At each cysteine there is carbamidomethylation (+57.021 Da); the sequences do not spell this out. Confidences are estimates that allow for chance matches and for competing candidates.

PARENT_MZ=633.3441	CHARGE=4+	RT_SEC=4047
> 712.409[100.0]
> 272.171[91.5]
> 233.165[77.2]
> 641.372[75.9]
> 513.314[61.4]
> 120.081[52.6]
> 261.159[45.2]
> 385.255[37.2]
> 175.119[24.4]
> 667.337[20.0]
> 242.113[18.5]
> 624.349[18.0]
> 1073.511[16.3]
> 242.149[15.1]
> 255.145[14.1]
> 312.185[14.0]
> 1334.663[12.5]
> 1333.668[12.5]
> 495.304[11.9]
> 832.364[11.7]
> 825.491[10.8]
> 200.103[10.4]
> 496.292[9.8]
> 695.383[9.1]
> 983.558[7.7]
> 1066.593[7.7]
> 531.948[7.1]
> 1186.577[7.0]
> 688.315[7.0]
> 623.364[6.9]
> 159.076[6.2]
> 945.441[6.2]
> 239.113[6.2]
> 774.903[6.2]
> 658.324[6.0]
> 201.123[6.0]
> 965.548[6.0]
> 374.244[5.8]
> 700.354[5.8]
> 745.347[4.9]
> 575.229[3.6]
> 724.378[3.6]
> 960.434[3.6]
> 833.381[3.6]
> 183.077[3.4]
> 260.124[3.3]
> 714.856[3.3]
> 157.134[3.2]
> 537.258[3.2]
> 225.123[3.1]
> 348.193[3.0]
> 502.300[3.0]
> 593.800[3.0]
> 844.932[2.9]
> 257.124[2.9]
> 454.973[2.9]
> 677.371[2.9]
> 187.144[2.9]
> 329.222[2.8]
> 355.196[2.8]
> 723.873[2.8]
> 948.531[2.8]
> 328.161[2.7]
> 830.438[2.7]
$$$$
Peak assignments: immonium F 120.08; internal TG 159.08; y1 175.12; internal AQ 200.10; a2 233.17; internal TGT-H2O 242.11; internal LQ 242.15; y2-NH3 255.15; internal QQ 257.12; internal TGT 260.12; b2 261.16; y2 272.17; internal AQQ 328.16; y6-NH3++ 348.19; b3 374.24; y3 385.26; y4-H2O 495.30; y4-NH3 496.29; b4 502.30; y4 513.31; y5-NH3 624.35; y5 641.37; b12-H2O++ 658.32; b12++ 667.34; y6-NH3 695.38; y6 712.41; b13++ 723.87; b13++ iso1 724.38; y7 825.49; y9-H2O 965.55; y9 983.56; y10-H2O 1066.59; b12 1333.67; b12 iso1 1334.66
Possible peptides:
  FLLQSGLKDSEDITGTLAQQLPR, probability 99%
Modified residues: none
Monoisotopic mass: 2529.3439 Da
Mass error: +1.4 ppm
Matched intensity: 83%
Species: Homo sapiens
Observed mass: 2529.347 Da
Residues the ladder does not order: F1-L2, S5-D12, G15-T16

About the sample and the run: The analysed material came from Homo sapiens. Protease for the digest: trypsin. The data were collected using HCD fragmentation.